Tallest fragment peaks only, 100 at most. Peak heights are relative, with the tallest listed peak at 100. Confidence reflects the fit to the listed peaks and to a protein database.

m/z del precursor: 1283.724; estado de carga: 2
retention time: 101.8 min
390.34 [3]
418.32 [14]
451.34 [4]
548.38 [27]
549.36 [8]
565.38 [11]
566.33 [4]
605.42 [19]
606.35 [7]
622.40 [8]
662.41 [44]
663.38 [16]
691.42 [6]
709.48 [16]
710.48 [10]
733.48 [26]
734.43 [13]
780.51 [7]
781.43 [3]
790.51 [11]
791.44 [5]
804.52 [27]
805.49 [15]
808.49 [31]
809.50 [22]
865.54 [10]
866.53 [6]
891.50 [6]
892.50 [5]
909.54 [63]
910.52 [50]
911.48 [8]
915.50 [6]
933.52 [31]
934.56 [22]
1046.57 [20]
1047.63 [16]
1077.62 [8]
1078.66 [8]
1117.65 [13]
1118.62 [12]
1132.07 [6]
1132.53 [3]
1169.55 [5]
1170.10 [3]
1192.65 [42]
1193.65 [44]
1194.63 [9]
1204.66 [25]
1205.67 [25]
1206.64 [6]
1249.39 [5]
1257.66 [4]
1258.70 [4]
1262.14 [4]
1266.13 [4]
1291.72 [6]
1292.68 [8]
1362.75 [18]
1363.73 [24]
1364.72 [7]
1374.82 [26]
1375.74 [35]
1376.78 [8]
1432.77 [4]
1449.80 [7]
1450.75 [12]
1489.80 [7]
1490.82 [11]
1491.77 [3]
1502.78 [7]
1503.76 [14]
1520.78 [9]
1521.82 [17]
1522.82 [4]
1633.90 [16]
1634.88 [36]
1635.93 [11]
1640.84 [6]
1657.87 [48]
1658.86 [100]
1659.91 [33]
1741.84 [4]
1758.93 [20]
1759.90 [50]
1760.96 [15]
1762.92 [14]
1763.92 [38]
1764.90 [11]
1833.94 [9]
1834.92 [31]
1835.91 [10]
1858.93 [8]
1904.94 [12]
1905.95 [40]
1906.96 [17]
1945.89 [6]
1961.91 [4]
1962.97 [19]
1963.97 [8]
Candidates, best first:
1. [TMTpro]-LFGSVTPADVASAIEAAGGPK[TMTpro] (99%)
PTMs: a TMTpro tag on the N-terminus and a TMTpro tag on K21 | Chemical formula: C103[13C]14H190N24[15N]4O35 | Share of listed intensity explained: 49% | Protein match: Large ribosomal subunit protein bL9 (rplI, A0A291QBQ0) | Location: 89-109 | Precursor neutral mass: 2565.433 Da
Annotation: y1 451.34, y2 548.38, y3 605.42, y4 662.41, y5 733.48, y6 804.52, y7 933.52, y8 1046.57, y9 1117.65, y10 1204.66, y12 1374.82, y13 1489.80, y15 1657.87, y16 1758.93, b1 418.32, b2 565.38, b3 622.40, b4 709.48, b5 808.49, b6 909.54, b8 1077.62, b9 1192.65, b10 1291.72, b11 1362.75, b12 1449.80, b13 1520.78, b14 1633.90, b15 1762.92, b16 1833.94, b17 1904.94, b18 1961.91, y7-H2O 915.50, y11-H2O 1257.66, y11-NH3 1258.70, y15-NH3 1640.84, y16-NH3 1741.84, b4-H2O 691.42, b5-H2O 790.51, b6-H2O 891.50, b12-NH3 1432.77, b13-H2O 1502.78, a1 390.34, a5 780.51, y2 13C 549.36, b2 13C 566.33, y3 13C 606.35, y4 13C 663.38, y5 13C 734.43, y6 13C 805.49, y7 13C 934.56, y8 13C 1047.63

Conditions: Taxonomy: Streptomyces formicae. Conditions of this sample: material: whole-cell biomass; medium: SFM agar; time: 5 days growth. enzyme=trypsin. Run on Orbitrap Eclipse, fragmented with CID. Fragment tolerance: 0.5 m/z.